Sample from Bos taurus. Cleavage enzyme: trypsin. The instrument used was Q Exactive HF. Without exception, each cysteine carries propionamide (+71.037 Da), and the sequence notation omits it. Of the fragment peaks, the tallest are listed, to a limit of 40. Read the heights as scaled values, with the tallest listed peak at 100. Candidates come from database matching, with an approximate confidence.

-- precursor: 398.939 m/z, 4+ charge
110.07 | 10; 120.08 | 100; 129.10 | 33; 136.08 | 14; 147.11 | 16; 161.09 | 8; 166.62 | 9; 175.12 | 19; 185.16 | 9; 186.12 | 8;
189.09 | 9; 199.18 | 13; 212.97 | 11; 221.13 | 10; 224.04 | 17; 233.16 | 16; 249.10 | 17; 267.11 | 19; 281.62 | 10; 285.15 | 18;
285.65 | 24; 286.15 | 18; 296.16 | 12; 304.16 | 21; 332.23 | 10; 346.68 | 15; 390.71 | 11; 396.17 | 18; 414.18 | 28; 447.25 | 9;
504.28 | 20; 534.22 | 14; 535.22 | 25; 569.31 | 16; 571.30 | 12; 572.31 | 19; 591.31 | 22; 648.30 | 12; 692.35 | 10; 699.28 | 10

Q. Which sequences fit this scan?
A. EHFPNEFTSGDGKK
Posterior probability: 99%

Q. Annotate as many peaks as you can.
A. 147.11: y1; 332.23: y3; 166.62: y3(2+); 447.25: y4; 504.28: y5; 591.31: y6; 296.16: y6(2+); 692.35: y7; 346.68: y7(2+); 267.11: b2; 414.18: b3; 129.10: y1-H2O; 249.10: b2-H2O; 396.17: b3-H2O; 161.09: TS-CO internal; 186.12: GK internal; 189.09: TS internal; 110.07: imm H; 120.08: imm F

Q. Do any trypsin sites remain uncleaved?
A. Uncut after K13; total 1.

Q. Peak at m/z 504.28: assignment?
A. m/z 504.28 is assigned as y5, that is, the last 5 residues (GDGKK), charge 1+.

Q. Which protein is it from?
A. Beta-ureidopropionase (UPB1, A7MBE8), residues 292 to 305.